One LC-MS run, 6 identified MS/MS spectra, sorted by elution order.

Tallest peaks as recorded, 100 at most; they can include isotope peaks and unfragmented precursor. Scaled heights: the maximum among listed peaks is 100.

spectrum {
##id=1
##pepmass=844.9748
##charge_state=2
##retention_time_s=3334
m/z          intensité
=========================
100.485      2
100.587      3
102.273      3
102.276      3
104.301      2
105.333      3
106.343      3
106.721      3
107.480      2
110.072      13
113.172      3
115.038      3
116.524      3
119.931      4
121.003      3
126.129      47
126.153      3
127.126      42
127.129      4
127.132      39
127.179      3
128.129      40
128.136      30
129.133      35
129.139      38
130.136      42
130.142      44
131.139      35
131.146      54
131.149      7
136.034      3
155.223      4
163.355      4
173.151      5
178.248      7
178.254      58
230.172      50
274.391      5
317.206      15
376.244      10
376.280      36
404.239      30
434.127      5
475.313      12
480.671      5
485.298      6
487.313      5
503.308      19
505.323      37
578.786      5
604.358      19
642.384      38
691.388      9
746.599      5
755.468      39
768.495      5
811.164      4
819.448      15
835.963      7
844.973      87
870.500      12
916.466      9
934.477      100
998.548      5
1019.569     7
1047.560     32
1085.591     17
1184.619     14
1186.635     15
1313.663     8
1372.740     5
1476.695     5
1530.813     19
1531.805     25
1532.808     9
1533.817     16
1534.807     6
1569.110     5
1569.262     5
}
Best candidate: (+229.16)-SSVTSQDIHEK(+229.16) [very strong]
Mods: a TMT 6/10/11-plex tag on the N-terminus and a TMT 6/10/11-plex tag on K11 | Matched intensity: 82%
Peaks accounted for: 110.072 -> H immonium; 126.129 -> reporter; 127.126 -> reporter; 127.129 -> reporter; 127.132 -> reporter; 128.129 -> reporter; 128.136 -> reporter; 129.133 -> reporter; 129.139 -> reporter; 130.136 -> reporter; 130.142 -> reporter; 131.139 -> reporter; 131.146 -> reporter; 131.149 -> reporter; 230.172 -> tag ion; 317.206 -> b1; 376.244 -> a2; 376.280 -> y1; 404.239 -> b2; 475.313 -> a3; 485.298 -> b3-H2O; 487.313 -> y2-H2O; 503.308 -> b3; 505.323 -> y2; 604.358 -> b4; 642.384 -> y3; 691.388 -> b5; 755.468 -> y4; 819.448 -> b6; 835.963 -> precursor-H2O²⁺; 844.973 -> precursor²⁺; 870.500 -> y5; 916.466 -> b7-H2O; 934.477 -> b7; 998.548 -> y6; 1019.569 -> a8; 1047.560 -> b8; 1085.591 -> y7; 1184.619 -> b9; 1186.635 -> y8; 1313.663 -> b10; 1372.740 -> y10

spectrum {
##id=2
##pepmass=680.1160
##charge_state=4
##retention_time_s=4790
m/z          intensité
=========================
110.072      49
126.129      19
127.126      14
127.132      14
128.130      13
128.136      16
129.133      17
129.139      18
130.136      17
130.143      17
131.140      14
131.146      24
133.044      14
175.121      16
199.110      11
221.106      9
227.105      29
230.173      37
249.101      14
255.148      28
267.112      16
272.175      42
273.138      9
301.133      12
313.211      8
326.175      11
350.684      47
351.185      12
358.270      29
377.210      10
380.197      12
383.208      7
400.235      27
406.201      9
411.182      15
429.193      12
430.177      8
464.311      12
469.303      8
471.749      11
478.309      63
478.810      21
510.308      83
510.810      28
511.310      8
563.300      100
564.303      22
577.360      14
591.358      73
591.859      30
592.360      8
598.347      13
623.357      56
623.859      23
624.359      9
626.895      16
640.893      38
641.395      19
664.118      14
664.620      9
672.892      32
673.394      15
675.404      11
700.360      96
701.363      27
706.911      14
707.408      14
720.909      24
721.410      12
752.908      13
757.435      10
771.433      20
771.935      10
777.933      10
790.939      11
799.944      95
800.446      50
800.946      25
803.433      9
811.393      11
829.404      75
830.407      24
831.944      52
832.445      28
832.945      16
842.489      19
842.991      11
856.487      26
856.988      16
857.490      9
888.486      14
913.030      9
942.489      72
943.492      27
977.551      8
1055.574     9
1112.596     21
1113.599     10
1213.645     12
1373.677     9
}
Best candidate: (+229.16)-M(+15.99)VGEK(+229.16)PEVC(+57.02)TGILEHYQPR [very strong]
Mods: a TMT 6/10/11-plex tag on the N-terminus, oxidation on M1, a TMT 6/10/11-plex tag on K5 and carbamidomethylation on C9 | Matched intensity: 67%
Peaks accounted for: 110.072 -> H immonium; 126.129 -> reporter; 127.126 -> reporter; 127.132 -> reporter; 128.130 -> reporter; 128.136 -> reporter; 129.133 -> reporter; 129.139 -> reporter; 130.136 -> reporter; 130.143 -> reporter; 131.140 -> reporter; 131.146 -> reporter; 133.044 -> C(cam) immonium; 175.121 -> y1; 199.110 -> int PE-CO; 227.105 -> int PE; 230.173 -> tag ion; 249.101 -> int EH-H2O; 255.148 -> y2-NH3; 267.112 -> int EH; 272.175 -> y2; 273.138 -> int HY-CO; 301.133 -> int HY; 326.175 -> int PEV; 350.684 -> y5²⁺; 351.185 -> y5²⁺ iso1; 377.210 -> b1; 380.197 -> int LEH; 383.208 -> y3-NH3; 400.235 -> y3; 406.201 -> y6-H2O²⁺; 429.193 -> int HYQ; 430.177 -> int EHY; 469.303 -> b3-CH4SO; 471.749 -> y7²⁺; 510.308 -> b5²⁺; 510.810 -> b5²⁺ iso1; 511.310 -> b5²⁺ iso2; 563.300 -> y4; 564.303 -> y4 iso1; 598.347 -> b4-CH4SO; 623.357 -> b7²⁺; 623.859 -> b7²⁺ iso1; 624.359 -> b7²⁺ iso2; 664.118 -> precursor-CH4SO⁴⁺; 672.892 -> b8²⁺; 673.394 -> b8²⁺ iso1; 700.360 -> y5; 701.363 -> y5 iso1; 752.908 -> b9²⁺; 803.433 -> b10²⁺; 811.393 -> y6-H2O; 829.404 -> y6; 830.407 -> y6 iso1; 831.944 -> b11²⁺; 832.445 -> b11²⁺ iso1; 832.945 -> b11²⁺ iso2; 888.486 -> b12²⁺; 942.489 -> y7; 943.492 -> y7 iso1; 1055.574 -> y8; 1112.596 -> y9; 1113.599 -> y9 iso1; 1213.645 -> y10; 1373.677 -> y11

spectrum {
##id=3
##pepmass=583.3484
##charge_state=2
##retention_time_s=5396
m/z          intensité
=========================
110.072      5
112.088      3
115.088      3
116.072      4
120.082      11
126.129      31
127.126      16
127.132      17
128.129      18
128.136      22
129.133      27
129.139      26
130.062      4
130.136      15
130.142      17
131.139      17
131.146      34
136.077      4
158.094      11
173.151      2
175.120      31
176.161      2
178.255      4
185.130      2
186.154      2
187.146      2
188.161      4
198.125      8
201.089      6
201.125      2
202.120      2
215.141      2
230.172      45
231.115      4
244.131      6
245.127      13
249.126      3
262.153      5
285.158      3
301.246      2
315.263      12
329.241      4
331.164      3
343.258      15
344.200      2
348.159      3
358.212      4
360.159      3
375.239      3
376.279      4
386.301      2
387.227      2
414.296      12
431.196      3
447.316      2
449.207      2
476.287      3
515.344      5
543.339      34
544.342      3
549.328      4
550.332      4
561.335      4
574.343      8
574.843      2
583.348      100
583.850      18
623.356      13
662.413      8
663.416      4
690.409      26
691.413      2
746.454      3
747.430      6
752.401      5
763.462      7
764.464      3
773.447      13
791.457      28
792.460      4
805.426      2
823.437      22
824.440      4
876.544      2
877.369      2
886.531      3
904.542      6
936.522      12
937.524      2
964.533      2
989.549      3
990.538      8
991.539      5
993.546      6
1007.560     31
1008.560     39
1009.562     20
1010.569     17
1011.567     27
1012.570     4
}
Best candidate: (+229.16)-LAEFTLSR [very strong]
Mods: a TMT 6/10/11-plex tag on the N-terminus | Matched intensity: 73%
Peaks accounted for: 112.088 -> R-NH3 immonium; 120.082 -> F immonium; 126.129 -> reporter; 127.126 -> reporter; 127.132 -> reporter; 128.129 -> reporter; 128.136 -> reporter; 129.133 -> reporter; 129.139 -> reporter; 130.136 -> reporter; 130.142 -> reporter; 131.139 -> reporter; 131.146 -> reporter; 158.094 -> y1-NH3; 175.120 -> y1; 187.146 -> int TL-CO; 201.089 -> int AE; 201.125 -> int LS; 215.141 -> int TL; 230.172 -> tag ion; 231.115 -> int FT-H2O; 245.127 -> y2-NH3; 249.126 -> int FT; 262.153 -> y2; 315.263 -> a1; 343.258 -> b1; 348.159 -> int AEF; 358.212 -> y3-NH3; 375.239 -> y3; 386.301 -> a2; 414.296 -> b2; 449.207 -> int AEFT; 476.287 -> y4; 515.344 -> a3; 543.339 -> b3; 544.342 -> b3 iso1; 574.343 -> precursor-H2O²⁺; 574.843 -> precursor-H2O²⁺ iso1; 583.348 -> precursor²⁺; 583.850 -> precursor²⁺ iso1; 623.356 -> y5; 662.413 -> a4; 663.416 -> a4 iso1; 690.409 -> b4; 691.413 -> b4 iso1; 752.401 -> y6; 763.462 -> a5; 764.464 -> a5 iso1; 773.447 -> b5-H2O; 791.457 -> b5; 792.460 -> b5 iso1; 805.426 -> y7-H2O; 823.437 -> y7; 824.440 -> y7 iso1; 876.544 -> a6; 886.531 -> b6-H2O; 904.542 -> b6

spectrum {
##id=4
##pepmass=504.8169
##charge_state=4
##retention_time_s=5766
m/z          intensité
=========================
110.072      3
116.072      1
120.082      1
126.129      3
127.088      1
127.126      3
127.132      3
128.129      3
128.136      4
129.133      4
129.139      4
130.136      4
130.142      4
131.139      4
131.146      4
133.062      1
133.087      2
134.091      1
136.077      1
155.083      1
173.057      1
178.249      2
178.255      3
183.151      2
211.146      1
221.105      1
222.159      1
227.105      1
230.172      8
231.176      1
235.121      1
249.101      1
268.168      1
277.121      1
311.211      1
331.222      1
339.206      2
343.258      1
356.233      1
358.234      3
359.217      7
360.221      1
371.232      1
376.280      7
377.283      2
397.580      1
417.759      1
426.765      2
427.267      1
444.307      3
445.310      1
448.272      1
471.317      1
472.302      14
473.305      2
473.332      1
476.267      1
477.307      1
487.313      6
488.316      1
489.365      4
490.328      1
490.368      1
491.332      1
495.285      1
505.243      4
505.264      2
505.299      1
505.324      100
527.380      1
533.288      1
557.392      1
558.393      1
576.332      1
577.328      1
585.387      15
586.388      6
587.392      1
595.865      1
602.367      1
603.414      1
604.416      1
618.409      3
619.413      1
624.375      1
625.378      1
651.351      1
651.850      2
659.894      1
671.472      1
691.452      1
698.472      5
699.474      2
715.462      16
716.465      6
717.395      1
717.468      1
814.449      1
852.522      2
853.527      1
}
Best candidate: (+229.16)-EIILAGPLQHPELK(+229.16) [very strong]
Mods: a TMT 6/10/11-plex tag on the N-terminus and a TMT 6/10/11-plex tag on K14 | Matched intensity: 53%
Peaks accounted for: 110.072 -> H immonium; 126.129 -> reporter; 127.088 -> int GP-CO; 127.126 -> reporter; 127.132 -> reporter; 128.129 -> reporter; 128.136 -> reporter; 129.133 -> reporter; 129.139 -> reporter; 130.136 -> reporter; 130.142 -> reporter; 131.139 -> reporter; 131.146 -> reporter; 155.083 -> int GP; 183.151 -> int PL-CO; 211.146 -> int PL; 227.105 -> int PE; 230.172 -> tag ion; 231.176 -> tag ion iso1; 235.121 -> int HP; 268.168 -> int GPL; 331.222 -> a1; 339.206 -> int PLQ; 358.234 -> y4²⁺; 359.217 -> b1; 360.221 -> b1 iso1; 376.280 -> y1; 377.283 -> y1 iso1; 397.580 -> y8³⁺; 417.759 -> y5-H2O²⁺; 426.765 -> y5²⁺; 427.267 -> y5²⁺ iso1; 444.307 -> a2; 445.310 -> a2 iso1; 472.302 -> b2; 473.305 -> b2 iso1; 476.267 -> int PLQH; 489.365 -> y2; 490.368 -> y2 iso1; 557.392 -> a3; 558.393 -> a3 iso1; 585.387 -> b3; 586.388 -> b3 iso1; 587.392 -> b3 iso2; 595.865 -> y8²⁺; 618.409 -> y3; 619.413 -> y3 iso1; 624.375 -> y9²⁺; 659.894 -> y10²⁺; 698.472 -> b4; 699.474 -> b4 iso1; 715.462 -> y4; 716.465 -> y4 iso1; 717.468 -> y4 iso2; 852.522 -> y5; 853.527 -> y5 iso1

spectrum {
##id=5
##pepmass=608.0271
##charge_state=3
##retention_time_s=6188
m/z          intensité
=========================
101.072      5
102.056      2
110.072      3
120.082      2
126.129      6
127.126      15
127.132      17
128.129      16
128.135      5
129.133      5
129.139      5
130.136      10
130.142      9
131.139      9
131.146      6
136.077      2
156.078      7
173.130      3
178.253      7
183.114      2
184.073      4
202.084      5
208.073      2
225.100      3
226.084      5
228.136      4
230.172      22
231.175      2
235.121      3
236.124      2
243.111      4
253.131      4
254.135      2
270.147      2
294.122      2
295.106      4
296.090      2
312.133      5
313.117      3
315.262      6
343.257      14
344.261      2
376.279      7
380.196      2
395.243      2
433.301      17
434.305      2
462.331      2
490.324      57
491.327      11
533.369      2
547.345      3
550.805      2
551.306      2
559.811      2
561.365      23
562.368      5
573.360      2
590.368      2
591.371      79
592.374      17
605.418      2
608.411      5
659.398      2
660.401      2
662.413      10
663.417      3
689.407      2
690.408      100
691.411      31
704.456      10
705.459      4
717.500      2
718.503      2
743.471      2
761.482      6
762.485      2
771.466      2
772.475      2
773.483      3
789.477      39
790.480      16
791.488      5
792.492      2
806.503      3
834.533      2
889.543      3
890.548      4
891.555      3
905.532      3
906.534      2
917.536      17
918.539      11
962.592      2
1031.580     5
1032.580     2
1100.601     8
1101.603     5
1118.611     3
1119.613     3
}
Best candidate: (+229.16)-IFAEVQNSITGGK(+229.16) [very strong]
Mods: a TMT 6/10/11-plex tag on the N-terminus and a TMT 6/10/11-plex tag on K13 | Matched intensity: 86%
Peaks accounted for: 101.072 -> Q immonium; 102.056 -> E immonium; 120.082 -> F immonium; 126.129 -> reporter; 127.126 -> reporter; 127.132 -> reporter; 128.129 -> reporter; 128.135 -> reporter; 129.133 -> reporter; 129.139 -> reporter; 130.136 -> reporter; 130.142 -> reporter; 131.139 -> reporter; 131.146 -> reporter; 184.073 -> int NS-H2O; 202.084 -> int NS; 228.136 -> int VQ; 230.172 -> tag ion; 231.175 -> tag ion iso1; 243.111 -> int QN; 315.262 -> a1; 343.257 -> b1; 344.261 -> b1 iso1; 376.279 -> y1; 433.301 -> y2; 434.305 -> y2 iso1; 462.331 -> a2; 490.324 -> b2; 491.327 -> b2 iso1; 533.369 -> a3; 561.365 -> b3; 562.368 -> b3 iso1; 573.360 -> y4-H2O; 591.371 -> y4; 592.374 -> y4 iso1; 662.413 -> a4; 663.417 -> a4 iso1; 690.408 -> b4; 691.411 -> b4 iso1; 704.456 -> y5; 705.459 -> y5 iso1; 761.482 -> a5; 762.485 -> a5 iso1; 771.466 -> b5-H2O; 772.475 -> b5-H2O iso1; 773.483 -> y6-H2O; 789.477 -> b5; 790.480 -> b5 iso1; 791.488 -> b5 iso2; 792.492 -> b5 iso3; 889.543 -> a6; 905.532 -> y7; 906.534 -> y7 iso1; 917.536 -> b6; 918.539 -> b6 iso1; 1031.580 -> b7; 1032.580 -> b7 iso1; 1100.601 -> b8-H2O; 1101.603 -> b8-H2O iso1; 1118.611 -> b8; 1119.613 -> b8 iso1

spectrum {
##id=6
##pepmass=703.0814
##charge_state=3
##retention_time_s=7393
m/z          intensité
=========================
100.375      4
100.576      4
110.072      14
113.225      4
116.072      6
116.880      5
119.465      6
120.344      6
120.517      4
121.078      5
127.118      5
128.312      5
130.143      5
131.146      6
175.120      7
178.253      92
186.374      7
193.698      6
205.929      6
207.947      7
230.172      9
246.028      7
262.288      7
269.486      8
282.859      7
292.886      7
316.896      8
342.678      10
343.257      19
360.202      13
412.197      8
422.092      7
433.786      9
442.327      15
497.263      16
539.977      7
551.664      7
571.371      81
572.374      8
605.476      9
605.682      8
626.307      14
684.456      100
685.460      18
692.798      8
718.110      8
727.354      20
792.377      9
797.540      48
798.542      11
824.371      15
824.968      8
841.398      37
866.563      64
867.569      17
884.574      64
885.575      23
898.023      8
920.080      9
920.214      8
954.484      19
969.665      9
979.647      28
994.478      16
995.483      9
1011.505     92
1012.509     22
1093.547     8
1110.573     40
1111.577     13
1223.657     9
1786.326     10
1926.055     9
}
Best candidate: (+229.16)-IVELLSLVGLNTEHANR [very strong]
Mods: a TMT 6/10/11-plex tag on the N-terminus | Matched intensity: 72%
Peaks accounted for: 110.072 -> H immonium; 127.118 -> reporter; 130.143 -> reporter; 131.146 -> reporter; 175.120 -> y1; 230.172 -> tag ion; 343.257 -> b1; 360.202 -> y3; 412.197 -> y7-H2O²⁺; 442.327 -> b2; 497.263 -> y4; 571.371 -> b3; 572.374 -> b3 iso1; 626.307 -> y5; 684.456 -> b4; 685.460 -> b4 iso1; 727.354 -> y6; 797.540 -> b5; 798.542 -> b5 iso1; 824.371 -> y7-NH3; 841.398 -> y7; 866.563 -> b6-H2O; 867.569 -> b6-H2O iso1; 884.574 -> b6; 885.575 -> b6 iso1; 954.484 -> y8; 979.647 -> b7-H2O; 994.478 -> y9-NH3; 995.483 -> y9-NH3 iso1; 1011.505 -> y9; 1012.509 -> y9 iso1; 1093.547 -> y10-NH3; 1110.573 -> y10; 1111.577 -> y10 iso1; 1223.657 -> y11

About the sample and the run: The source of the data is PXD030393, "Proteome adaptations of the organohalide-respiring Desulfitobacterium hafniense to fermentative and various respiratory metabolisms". The analysed material came from Desulfitobacterium hafniense DCB-2. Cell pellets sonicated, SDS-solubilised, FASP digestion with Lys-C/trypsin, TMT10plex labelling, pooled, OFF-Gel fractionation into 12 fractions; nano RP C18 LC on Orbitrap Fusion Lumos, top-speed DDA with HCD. The sample: strain: DCB-2; material: cells; extract: OFF-Gel peptide fraction; fraction: 05. The digestion used trypsin. Measured on Orbitrap Fusion Lumos (HCD).